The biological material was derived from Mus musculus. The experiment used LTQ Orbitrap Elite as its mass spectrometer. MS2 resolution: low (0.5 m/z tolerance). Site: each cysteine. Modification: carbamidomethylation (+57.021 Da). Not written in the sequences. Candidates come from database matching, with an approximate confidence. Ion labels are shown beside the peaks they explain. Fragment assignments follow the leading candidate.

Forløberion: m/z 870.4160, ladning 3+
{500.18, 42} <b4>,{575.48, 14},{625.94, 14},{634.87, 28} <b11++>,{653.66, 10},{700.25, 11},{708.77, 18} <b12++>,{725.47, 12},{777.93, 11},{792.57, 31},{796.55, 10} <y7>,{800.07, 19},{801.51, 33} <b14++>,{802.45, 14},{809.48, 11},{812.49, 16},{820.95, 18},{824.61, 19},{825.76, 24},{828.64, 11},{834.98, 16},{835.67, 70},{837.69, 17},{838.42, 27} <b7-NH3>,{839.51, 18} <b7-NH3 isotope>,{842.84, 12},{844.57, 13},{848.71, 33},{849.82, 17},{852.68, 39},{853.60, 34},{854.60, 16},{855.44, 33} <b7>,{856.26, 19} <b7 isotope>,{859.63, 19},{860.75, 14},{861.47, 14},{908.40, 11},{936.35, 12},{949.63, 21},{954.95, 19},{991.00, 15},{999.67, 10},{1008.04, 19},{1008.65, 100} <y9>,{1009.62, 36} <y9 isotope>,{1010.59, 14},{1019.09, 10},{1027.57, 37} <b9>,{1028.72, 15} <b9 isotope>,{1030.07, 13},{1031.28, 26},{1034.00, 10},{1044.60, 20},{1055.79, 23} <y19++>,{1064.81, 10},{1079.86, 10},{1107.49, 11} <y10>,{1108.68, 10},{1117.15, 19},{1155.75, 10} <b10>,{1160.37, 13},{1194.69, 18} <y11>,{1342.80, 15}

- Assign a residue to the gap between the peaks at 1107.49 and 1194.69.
  The separation is 87.20, consistent with serine (S) at residue mass 87.03.

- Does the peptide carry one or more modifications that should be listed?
  The answer is no.

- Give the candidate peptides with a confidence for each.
  NRNDPEETAKLFSVPDFVGDACK
Conf.: 99%

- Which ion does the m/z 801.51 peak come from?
  The signal at m/z 801.51 corresponds to b14++, namely the first 14 residues (NRNDPEETAKLFSV), charge 2+.

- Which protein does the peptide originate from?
  Major vault protein (Mvp, Q9EQK5), residues 551 to 573.

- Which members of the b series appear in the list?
  b4, b7, b9, b10, b11, b12 and b14.